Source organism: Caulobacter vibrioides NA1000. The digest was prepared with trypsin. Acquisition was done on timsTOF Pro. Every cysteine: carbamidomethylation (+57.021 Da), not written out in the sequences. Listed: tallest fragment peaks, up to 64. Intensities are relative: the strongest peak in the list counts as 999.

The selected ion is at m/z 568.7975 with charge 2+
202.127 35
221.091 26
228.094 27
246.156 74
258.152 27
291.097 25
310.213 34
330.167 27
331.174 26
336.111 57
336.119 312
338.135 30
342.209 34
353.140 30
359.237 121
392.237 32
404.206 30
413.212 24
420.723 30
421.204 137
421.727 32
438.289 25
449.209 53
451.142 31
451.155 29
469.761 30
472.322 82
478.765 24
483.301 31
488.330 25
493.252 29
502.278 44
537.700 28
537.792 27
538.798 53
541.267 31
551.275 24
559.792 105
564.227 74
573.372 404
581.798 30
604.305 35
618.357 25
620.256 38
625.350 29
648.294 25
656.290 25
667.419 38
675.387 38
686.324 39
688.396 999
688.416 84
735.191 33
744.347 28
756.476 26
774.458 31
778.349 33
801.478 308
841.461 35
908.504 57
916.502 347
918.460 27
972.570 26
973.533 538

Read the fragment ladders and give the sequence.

Neutral precursor mass: 1135.580 Da, from m/z 568.7975 at charge 2+.

y ions read from the C-terminal end; the starting point is water plus a proton (19.018):
y2 246.156: +227.138 = possibly A + R, or L/I + N, or Q + V
y3 359.237: +113.081 = L/I
y4 472.322: +113.085 = L/I
y5 573.372: +101.050 = T
y6 688.396: +115.024 = D
y7 801.478: +113.082 = L/I
y8 916.502: +115.024 = D
y9 973.533: +57.031 = G
Last y ion to MH+: 163.05 = Y

For the b series, read from the N-terminus and start from a proton (1.007):
b2 221.091: +220.084 = possibly G + Y
b3 336.119: +115.028 = D
b4 449.209: +113.090 = L/I
b5 564.227: +115.018 = D
b7 778.349: +214.122 = possibly L/I + T
How far from the last b ion to MH+ minus water? 340.23 = an open gap

That gives YGDLDTLL[227.138 Da]; these steps do not settle the rest. L = Leu or Ile.

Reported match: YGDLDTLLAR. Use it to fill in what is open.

- AR: calculated 227.138, observed 227.138
Its calculated mass is 1135.587 Da, and the precursor gives 1135.580.

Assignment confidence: almost certain
Assigned peaks:
y2	246.156
y3	359.237
y4	472.322
y5	573.372
y6	688.396
y7	801.478
y8	916.502
y9	973.533
b2	221.091
b3	336.119
b4	449.209
b5	564.227
b7	778.349
y3-NH3	342.209
y7-H2O^2	392.237
y9-NH3^2	478.765
a4	421.204
precursor-H2O^2	559.792
int(LDT)	330.167